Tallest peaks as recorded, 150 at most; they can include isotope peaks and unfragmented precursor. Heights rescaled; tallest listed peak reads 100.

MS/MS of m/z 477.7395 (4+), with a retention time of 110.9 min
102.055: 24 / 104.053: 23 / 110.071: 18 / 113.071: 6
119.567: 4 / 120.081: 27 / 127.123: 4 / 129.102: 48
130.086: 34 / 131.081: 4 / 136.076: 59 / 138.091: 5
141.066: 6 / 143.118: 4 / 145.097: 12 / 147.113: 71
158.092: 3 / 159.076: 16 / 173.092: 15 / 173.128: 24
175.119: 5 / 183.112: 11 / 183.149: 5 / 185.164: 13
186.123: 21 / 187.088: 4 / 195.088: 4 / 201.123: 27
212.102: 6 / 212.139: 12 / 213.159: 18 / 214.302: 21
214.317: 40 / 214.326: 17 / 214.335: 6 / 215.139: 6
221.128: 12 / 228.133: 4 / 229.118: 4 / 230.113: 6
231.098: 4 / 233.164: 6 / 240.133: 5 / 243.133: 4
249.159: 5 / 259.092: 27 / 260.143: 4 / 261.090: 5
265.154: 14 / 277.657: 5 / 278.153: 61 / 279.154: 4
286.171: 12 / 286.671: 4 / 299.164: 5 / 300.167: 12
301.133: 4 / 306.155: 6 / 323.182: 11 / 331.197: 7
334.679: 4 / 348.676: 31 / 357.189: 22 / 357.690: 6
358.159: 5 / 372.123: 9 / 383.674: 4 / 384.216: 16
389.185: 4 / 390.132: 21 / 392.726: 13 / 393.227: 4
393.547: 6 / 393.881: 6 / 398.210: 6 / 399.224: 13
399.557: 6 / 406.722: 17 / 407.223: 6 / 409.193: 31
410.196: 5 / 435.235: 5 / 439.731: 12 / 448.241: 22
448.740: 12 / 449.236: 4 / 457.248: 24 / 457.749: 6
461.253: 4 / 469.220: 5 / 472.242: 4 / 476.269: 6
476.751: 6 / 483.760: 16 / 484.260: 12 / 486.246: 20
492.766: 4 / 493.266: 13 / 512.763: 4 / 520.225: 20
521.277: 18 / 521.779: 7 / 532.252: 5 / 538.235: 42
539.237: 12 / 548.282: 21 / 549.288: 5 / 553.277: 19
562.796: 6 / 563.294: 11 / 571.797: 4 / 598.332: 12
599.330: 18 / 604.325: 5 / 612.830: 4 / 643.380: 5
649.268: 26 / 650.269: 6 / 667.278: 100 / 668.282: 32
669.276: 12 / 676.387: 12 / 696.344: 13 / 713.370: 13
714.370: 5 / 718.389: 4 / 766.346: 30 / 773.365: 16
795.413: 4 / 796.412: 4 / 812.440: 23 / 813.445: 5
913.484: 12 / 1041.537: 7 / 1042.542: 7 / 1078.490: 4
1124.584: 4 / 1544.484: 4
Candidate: KGHYLNVTAGTVEEMMK (prob. 99%)
Modified residues: none
Elemental formula: C82H134N22O26S2
Precursor error: +0.4 ppm
Matched intensity: 70%
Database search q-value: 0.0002
Stretches of unproven order: K1-G2
Assignments:
ion	m/z
immonium E	102.055
immonium M	104.053
immonium H	110.071
y1-H2O	129.102
y1-NH3	130.086
internal GT-CO	131.081
immonium Y	136.076
internal GT-H2O	141.066
internal TA-CO	145.097
y1	147.113
internal GT	159.076
internal TA	173.092
internal VT-CO	173.128
internal VT-H2O	183.112
b2	186.123
internal GH	195.088
internal VT	201.123
internal TAG-H2O	212.102
internal LN	228.133
internal VE	229.118
internal TAG	230.113
internal EE-CO	231.098
internal EE	259.092
y2-H2O	260.143
internal EM	261.090
y2	278.153
y2 isotope	279.154
b5++	300.167
b3-NH3	306.155
b3	323.182
b6-NH3++	348.676
b6++	357.189
b6++ isotope	357.690
internal VEE	358.159
internal EEM-H2O	372.123
y6++	383.674
internal EEM	390.132
b7-NH3++	398.210
b7++	406.722
b7++ isotope	407.223
y3	409.193
y3 isotope	410.196
b8-H2O++	448.241
b8-H2O++ isotope	448.740
b8++	457.248
b8++ isotope	457.749
b4-NH3	469.220
b9-H2O++	483.760
b9-H2O++ isotope	484.260
b4	486.246
b9++	492.766
b10-NH3++	512.763
y4-H2O	520.225
b10++	521.277
b10++ isotope	521.779
y4	538.235
y4 isotope	539.237
b11-H2O++	562.796
b11++	571.797
b5	599.330
y5-H2O	649.268
y5-H2O isotope	650.269
y5	667.278
y5 isotope	668.282
b6-NH3	696.344
b6	713.370
b6 isotope	714.370
y6	766.346
b7-NH3	795.413
b7-NH3 isotope	796.412
b7	812.440
b7 isotope	813.445
b8	913.484
b10	1041.537
b10 isotope	1042.542
y10-H2O	1078.490
b11-H2O	1124.584

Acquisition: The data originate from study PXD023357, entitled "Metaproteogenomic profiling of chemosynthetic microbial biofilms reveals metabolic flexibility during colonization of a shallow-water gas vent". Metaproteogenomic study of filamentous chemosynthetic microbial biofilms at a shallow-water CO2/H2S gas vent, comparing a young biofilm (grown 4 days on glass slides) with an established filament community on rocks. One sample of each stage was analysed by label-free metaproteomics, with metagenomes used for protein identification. Experimental condition: organism: microbial mat metagenome (Epsilon- and Gammaproteobacteria); material: filamentous microbial biofilm; setting: shallow-water marine gas vent, about 3 m depth; extract: total protein, Laemmli buffer and urea, in-gel trypsin digest; method: label-free nanoLC-MS/MS, C18, Q Exactive HF, data-dependent acquisition. The protease used was trypsin.